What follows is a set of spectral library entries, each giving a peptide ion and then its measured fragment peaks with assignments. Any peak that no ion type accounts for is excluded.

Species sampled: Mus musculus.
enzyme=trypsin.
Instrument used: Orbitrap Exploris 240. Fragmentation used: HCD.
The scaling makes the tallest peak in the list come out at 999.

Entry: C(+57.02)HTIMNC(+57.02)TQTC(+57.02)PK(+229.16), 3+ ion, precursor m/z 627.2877
	110.071 : 48 "imm H"
	133.043 : 194 "a1"
	212.103 : 48 "TQ-H2O internal"
	230.113 : 42 "TQ internal"
	230.170 : 96 "tag ion"
	234.090 : 28 "C(+57.02)T-CO internal"
	237.168 : 103 "y2++"
	246.090 : 30 "MN internal"
	262.085 : 35 "C(+57.02)T internal"
	275.081 : 30 "NC(+57.02) internal"
	298.097 : 238 "b2"
	317.183 : 28 "y3++"
	376.276 : 218 "y1"
	381.134 : 72 "b3-H2O"
	399.144 : 134 "b3"
	473.328 : 999 "y2"
	484.233 : 28 "a4"
	494.218 : 114 "b4-H2O"
	512.228 : 148 "b4"
	633.359 : 183 "y3"
	643.268 : 164 "b5"
	734.406 : 193 "y4"
	739.299 : 30 "b6-H2O"
	757.311 : 118 "b6"
	845.439 : 47 "y5-NH3"
	862.466 : 43 "y5"
	917.343 : 45 "b7"
Confidence in the match: 99%

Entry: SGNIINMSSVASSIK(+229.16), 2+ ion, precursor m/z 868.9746
	145.061 : 133 "b2"
	200.139 : 107 "NI-CO internal"
	228.134 : 117 "NI internal"
	230.170 : 319 "tag ion"
	231.108 : 98 "a3"
	246.090 : 79 "NM internal"
	259.103 : 999 "b3"
	341.218 : 53 "NII internal"
	344.193 : 402 "a4"
	355.161 : 55 "b4-NH3"
	372.188 : 480 "b4"
	376.275 : 705 "y1"
	457.277 : 62 "a5"
	468.245 : 66 "b5-NH3"
	485.272 : 92 "b5"
	489.359 : 274 "y2"
	576.391 : 396 "y3"
	582.287 : 121 "b6-NH3"
	663.423 : 683 "y4"
	730.354 : 67 "b7"
	734.460 : 963 "y5"
	833.529 : 310 "y6"
	920.561 : 443 "y7"
	989.582 : 59 "y8-H2O"
	1007.593 : 753 "y8"
	1138.634 : 302 "y9"
	1234.665 : 55 "y10-H2O"
	1235.656 : 80 "y10-NH3"
	1252.677 : 596 "y10"
	1365.760 : 216 "y11"
Confidence in the match: 99%

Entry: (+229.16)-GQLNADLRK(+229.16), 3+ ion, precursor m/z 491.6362
	230.170 : 322 "tag ion"
	258.178 : 20 "y2-NH3++"
	287.191 : 30 "b1"
	314.721 : 40 "y3-NH3++"
	323.234 : 999 "y3++"
	376.275 : 201 "y1"
	387.255 : 36 "a2"
	415.250 : 169 "b2"
	500.338 : 42 "a3"
	515.350 : 81 "y2-NH3"
	528.333 : 82 "b3"
	529.830 : 31 "y7++"
	549.316 : 25 "b8++"
	628.433 : 44 "y3-NH3"
	642.377 : 112 "b4"
	645.460 : 22 "y3"
	713.414 : 44 "b5"
	743.458 : 34 "y4-NH3"
	811.410 : 42 "b6-NH3"
	828.440 : 470 "b6"
Confidence in the match: 99%

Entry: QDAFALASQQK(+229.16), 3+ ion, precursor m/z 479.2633
	120.081 : 542 "imm F"
	159.076 : 78 "AS internal"
	185.128 : 73 "AL internal"
	216.098 : 136 "a2"
	219.112 : 117 "AF internal"
	230.169 : 379 "tag ion"
	244.093 : 86 "b2"
	244.157 : 68 "y2-NH3++"
	290.149 : 74 "AFA internal"
	298.103 : 70 "b3-NH3"
	315.130 : 145 "b3"
	334.139 : 143 "DAF internal"
	376.275 : 999 "y1"
	405.176 : 160 "DAFA internal"
	444.188 : 93 "b4-H2O"
	445.171 : 163 "b4-NH3"
	487.307 : 332 "y2-NH3"
	504.334 : 656 "y2"
	515.224 : 131 "b5-H2O"
	516.206 : 110 "b5-NH3"
	533.235 : 158 "b5"
	615.366 : 329 "y3-NH3"
	628.307 : 77 "b6-H2O"
	632.392 : 127 "y3"
	719.423 : 112 "y4"
Confidence in the match: 99%